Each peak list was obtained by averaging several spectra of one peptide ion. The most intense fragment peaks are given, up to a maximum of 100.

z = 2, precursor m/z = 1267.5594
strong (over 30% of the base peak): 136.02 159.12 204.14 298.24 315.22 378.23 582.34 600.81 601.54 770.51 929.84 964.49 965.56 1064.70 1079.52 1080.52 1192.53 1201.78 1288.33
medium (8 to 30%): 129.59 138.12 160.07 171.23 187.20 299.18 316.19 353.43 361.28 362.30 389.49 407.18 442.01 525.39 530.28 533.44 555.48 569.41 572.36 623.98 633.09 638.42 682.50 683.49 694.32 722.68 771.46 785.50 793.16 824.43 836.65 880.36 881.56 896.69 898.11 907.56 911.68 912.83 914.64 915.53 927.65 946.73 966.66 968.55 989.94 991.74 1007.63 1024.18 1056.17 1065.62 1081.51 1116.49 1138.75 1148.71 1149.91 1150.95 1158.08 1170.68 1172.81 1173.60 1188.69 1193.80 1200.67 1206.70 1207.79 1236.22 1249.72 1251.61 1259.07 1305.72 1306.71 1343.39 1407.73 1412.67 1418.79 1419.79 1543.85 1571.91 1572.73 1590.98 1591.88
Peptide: GYWQFDM[Oxidation]GDLLIDGHSTGFC[Carbamidomethyl]AK [almost certain]
Molecular formula: C113H160N28O35S2; Share of listed intensity explained: 31%; Stretches of unproven order: G1-W3, Q4-F5, D6-D9, C20-K22
Interpreted peaks:
  136.02 imm(Y)
  159.12 imm(W)
  378.23 y3
  407.18 b3
  525.39 y4
  582.34 y5
  682.50 b5
  683.49 y6
  770.51 y7
  771.46 y7 isotope
  907.56 y8
  964.49 y9
  965.56 y9 isotope
  1064.70 y19 2+
  1079.52 y10
  1116.49 b9
  1192.53 y11
  1305.72 y12
  1306.71 y12 isotope
  1418.79 y13
  1419.79 y13 isotope

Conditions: This one is from Zea mays. Peptide fragmentation: HCD. Fragment tolerance: 0.5 m/z.